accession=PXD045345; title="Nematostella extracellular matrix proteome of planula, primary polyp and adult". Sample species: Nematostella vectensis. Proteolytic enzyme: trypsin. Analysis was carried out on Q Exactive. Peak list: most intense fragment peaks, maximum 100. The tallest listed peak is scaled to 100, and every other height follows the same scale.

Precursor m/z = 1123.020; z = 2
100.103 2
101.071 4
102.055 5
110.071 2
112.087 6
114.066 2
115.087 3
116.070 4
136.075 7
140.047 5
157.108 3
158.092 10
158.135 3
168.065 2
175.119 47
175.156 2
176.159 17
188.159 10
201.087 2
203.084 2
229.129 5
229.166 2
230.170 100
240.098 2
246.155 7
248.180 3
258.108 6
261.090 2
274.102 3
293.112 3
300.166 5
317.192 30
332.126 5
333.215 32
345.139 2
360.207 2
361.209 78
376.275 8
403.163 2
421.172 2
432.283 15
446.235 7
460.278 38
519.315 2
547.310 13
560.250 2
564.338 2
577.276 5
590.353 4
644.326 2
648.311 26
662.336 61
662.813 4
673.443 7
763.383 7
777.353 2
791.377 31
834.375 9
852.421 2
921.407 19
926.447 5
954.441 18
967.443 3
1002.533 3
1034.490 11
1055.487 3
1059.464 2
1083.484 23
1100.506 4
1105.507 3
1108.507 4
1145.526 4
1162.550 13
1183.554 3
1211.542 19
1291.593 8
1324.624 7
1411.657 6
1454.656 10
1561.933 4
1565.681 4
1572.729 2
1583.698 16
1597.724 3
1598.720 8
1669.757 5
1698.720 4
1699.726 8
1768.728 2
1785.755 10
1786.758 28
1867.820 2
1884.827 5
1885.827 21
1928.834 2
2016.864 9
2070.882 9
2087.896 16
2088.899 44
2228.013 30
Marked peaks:
101.071,Imm-Q
102.055,Imm-E
112.087,Imm-R-NH3
136.075,Imm-Y
157.108,y1-H2O
158.092,y1-NH3
175.119,y1
201.087,EA internal
203.084,AM internal
229.129,y2-NH3
230.170,intact tag
240.098,EQ-H2O internal
246.155,y2
258.108,EQ internal
261.090,ME internal
274.102,SGE internal
293.112,EY internal
300.166,y3-NH3
317.192,y3
332.126,EAM internal
333.215,a1
345.139,SGEA internal
361.209,b1
403.163,AMEA internal
421.172,YEQ internal
432.283,a2
446.235,y4
460.278,b2
519.315,a3
547.310,b3
560.250,y5-NH3
577.276,y5
644.326,b4-H2O
648.311,y6
662.336,b4
763.383,a5
777.353,y7
791.377,b5
834.375,y8
921.407,y9
926.447,a6
954.441,b6
1034.490,y10
1055.487,a7
1083.484,b7
1145.526,y11-NH3
1162.550,y11
1183.554,a8
1211.542,b8
1291.593,y12
1324.624,b9
1411.657,b10
1454.656,y13
1565.681,y14-H2O
1583.698,y14
1597.724,b12
1698.720,y15
1768.728,y16-NH3
1785.755,y16
1884.827,y17
1928.834,b15
Match: (+229.16)-MVSDEYEQLSGEAMEAAR (confidence 0.99)
Chemical formula: C90[13C]4H150N23[15N]O35S2
Matched intensity: 73%
Cleavages seen: 17 of 17
Measured neutral mass: 2244.025 Da